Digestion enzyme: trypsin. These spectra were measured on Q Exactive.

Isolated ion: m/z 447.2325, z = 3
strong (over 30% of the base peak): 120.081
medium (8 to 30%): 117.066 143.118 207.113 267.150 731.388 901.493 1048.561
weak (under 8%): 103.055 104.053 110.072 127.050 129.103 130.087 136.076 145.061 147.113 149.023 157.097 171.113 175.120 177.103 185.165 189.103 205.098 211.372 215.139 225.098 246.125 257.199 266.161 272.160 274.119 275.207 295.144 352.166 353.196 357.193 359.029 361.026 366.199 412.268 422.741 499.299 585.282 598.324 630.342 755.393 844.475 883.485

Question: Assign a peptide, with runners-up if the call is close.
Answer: GSFFGLTMSHKK
Conf.: near certain, 99%

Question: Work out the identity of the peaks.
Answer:
- y1 +K, 147.11
- y2 +K, 275.21
- y3 +H, 412.27
- y4 +S, 499.30
- y5 +M, 630.34
- y6 +T, 731.39
- y6^2+, 366.20
- y7 +L, 844.48
- y7^2+, 422.74
- y8 +G, 901.49
- y9 +F, 1048.56
- y10^2+ +F, 598.32
- b2 +GS, 145.06
- y1-18, 129.10
- y1-17, 130.09
- y2-18, 257.20
- y6-18^2+, 357.19
- y8-18, 883.49
- b2-18, 127.05
- b3-18, 274.12
- a2, 117.07
- int. GL-28, 143.12
- int. GL, 171.11
- int. FG-28, 177.10
- int. FG, 205.10
- int. LT, 215.14
- int. SH, 225.10
- int. HK, 266.16
- int. FF-28, 267.15
- int. GLT, 272.16
- int. FF, 295.14
- int. FFG, 352.17
- int. SHK, 353.20
- Imm-M, 104.05
- Imm-H, 110.07
- Imm-F, 120.08